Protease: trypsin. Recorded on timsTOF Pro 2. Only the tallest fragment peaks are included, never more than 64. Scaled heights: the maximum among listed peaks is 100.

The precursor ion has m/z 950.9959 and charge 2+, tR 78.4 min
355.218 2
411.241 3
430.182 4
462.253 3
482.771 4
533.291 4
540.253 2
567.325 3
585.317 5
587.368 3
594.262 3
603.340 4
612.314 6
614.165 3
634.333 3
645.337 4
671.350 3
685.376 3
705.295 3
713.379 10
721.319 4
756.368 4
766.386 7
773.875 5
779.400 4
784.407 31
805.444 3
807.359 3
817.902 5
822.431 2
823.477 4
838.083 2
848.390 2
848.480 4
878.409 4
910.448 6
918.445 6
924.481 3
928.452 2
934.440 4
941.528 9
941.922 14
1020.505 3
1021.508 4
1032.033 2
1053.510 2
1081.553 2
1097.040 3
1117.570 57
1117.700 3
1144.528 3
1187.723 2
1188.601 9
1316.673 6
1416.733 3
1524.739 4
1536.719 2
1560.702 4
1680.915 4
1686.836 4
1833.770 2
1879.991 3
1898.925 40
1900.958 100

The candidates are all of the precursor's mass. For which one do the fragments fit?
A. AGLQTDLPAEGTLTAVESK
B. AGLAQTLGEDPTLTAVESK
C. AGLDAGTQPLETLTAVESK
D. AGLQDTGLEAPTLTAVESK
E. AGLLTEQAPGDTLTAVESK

Selected: E, AGLLTEQAPGDTLTAVESK. Matching the b and y ions to the spectrum gives 6 for A, 5 for B, 7 for C, 7 for D and 13 for E.

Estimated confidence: 0.99
Fragment ions: {"462.253": "y4", "533.291": "y5", "634.333": "y6", "848.480": "y8", "1020.505": "y10", "1117.570": "y11", "1188.601": "y12", "1316.673": "y13", "773.875": "y15++", "585.317": "b6", "713.379": "b7", "784.407": "b8", "1053.510": "b11", "1021.508": "y10 isotope"}